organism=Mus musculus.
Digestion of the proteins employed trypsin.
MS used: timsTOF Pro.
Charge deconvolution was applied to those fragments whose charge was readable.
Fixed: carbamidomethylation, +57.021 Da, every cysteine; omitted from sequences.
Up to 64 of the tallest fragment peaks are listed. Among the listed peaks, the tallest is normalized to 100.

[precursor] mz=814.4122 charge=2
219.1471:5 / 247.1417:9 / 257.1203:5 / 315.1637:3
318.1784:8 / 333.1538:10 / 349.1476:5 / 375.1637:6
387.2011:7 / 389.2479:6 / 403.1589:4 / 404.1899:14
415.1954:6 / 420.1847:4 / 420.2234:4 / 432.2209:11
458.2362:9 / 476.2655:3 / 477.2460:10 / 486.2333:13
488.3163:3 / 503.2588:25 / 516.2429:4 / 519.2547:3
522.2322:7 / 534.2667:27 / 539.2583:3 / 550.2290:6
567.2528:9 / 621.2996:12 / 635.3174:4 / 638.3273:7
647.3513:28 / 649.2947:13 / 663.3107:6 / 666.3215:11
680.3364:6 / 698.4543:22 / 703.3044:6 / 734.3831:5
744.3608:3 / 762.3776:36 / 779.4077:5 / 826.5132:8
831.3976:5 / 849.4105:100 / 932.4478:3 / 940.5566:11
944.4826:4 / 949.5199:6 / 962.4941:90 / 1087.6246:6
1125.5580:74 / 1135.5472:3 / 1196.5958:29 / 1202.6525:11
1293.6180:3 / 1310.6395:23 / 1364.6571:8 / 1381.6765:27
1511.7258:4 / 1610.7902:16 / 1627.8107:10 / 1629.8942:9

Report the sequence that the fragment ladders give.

For precursor m/z 814.4122 and charge 2+: neutral mass 1626.810 Da.

y series, read from the C-terminus, beginning at water plus a proton (19.018):
y? 420.2234: +401.2056 = a stretch of undetermined residues
y? 477.2460: +57.0226 = G
y? 534.2667: +57.0207 = G
y? 647.3513: +113.0846 = L/I
y? 762.3776: +115.0263 = D
y? 849.4105: +87.0329 = S
y? 962.4941: +113.0836 = L/I
y? 1125.5580: +163.0639 = Y
y? 1196.5958: +71.0378 = A
y? 1310.6395: +114.0437 = N
y? 1381.6765: +71.0370 = A
Subtract the last y ion from the whole peptide (MH+): 246.14 = tentatively F + V, order unknown

Series: b; read from: N-terminus; start: a proton (1.007):
b2 247.1417: +246.1344 = tentatively F + V, order unknown
b3 318.1784: +71.0367 = A
b4 432.2209: +114.0425 = N
b5 503.2588: +71.0379 = A
b6 666.3215: +163.0627 = Y
b7 779.4077: +113.0862 = L/I

These singly charged ions give only part of the sequence: [246.1344 Da]ANAYLSDLGG[401.2056 Da]. I and L are not distinguished.

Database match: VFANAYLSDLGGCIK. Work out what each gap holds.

- VF: calculated 246.137, observed 246.1344
- C(cam)IK: calculated 401.210, observed 401.2056
The whole peptide comes to 1626.808 Da, against 1626.810 measured.

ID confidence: 99%
Peak identities: 420.2234 y3, 477.2460 y4, 534.2667 y5, 647.3513 y6, 762.3776 y7, 849.4105 y8, 962.4941 y9, 1125.5580 y10, 1196.5958 y11, 1310.6395 y12, 1381.6765 y13, 247.1417 b2, 318.1784 b3, 432.2209 b4, 503.2588 b5, 666.3215 b6, 779.4077 b7, 744.3608 y7-18, 831.3976 y8-18, 944.4826 y9-18, 1293.6180 y12-17, 1364.6571 y13-17, 1511.7258 y14-17, 415.1954 b4-17, 486.2333 b5-17, 649.2947 b6-17, 219.1471 a2, 638.3273 a6, 1627.8107 prec, 333.1538 int. FAN, 349.1476 int. NAY, 404.1899 int. FANA, 420.1847 int. ANAY